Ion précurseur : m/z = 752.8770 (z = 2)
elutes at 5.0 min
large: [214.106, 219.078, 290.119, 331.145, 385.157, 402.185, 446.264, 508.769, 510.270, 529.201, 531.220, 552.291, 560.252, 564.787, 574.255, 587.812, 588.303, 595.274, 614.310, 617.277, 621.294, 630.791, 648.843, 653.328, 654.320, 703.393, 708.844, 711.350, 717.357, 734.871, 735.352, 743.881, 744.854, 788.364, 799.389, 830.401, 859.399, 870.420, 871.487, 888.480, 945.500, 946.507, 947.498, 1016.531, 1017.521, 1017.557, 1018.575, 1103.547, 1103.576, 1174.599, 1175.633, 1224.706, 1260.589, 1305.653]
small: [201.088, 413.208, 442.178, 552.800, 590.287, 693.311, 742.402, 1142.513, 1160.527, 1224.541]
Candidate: AQMASAGQGKEEAVK - confident
Monoisotopic mass: 1503.7351 Da; Error: +2.9 ppm; Backbone bonds with an ion: 9 of 14; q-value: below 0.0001; From protein: Myosin-14 (MYH14, Q7Z406); Protein positions: 1648-1662; Measured neutral mass: 1503.739 Da; Order not shown by the fragments: Q8-G9, K10-E11, E12-K15
Peak identities: 653.328 y13++, 1103.576 y11, 587.812 y12++, 1174.599 y12, 1305.653 y13, 945.500 y9, 331.145 b3, 1016.531 y10, 402.185 b4, 290.119 internal MAS, 717.357 y14++, 888.480 y8, 552.291 y11++, 617.277 b7, 446.264 y4, 703.393 y6, 560.252 b6, 708.844 y14-NH3++, 743.881 p-H2O++, 508.769 y10++, 385.157 b4-NH3, 621.294 b13-H2O++, 201.088 internal EA, 742.402 y7-H2O

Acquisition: Origin (species): Homo sapiens. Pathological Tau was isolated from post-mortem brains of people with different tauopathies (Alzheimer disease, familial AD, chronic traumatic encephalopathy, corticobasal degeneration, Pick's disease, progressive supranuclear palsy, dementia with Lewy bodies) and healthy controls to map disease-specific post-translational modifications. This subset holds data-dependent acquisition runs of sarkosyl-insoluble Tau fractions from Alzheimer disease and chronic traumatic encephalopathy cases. The digestion used trypsin. Recorded on timsTOF Pro.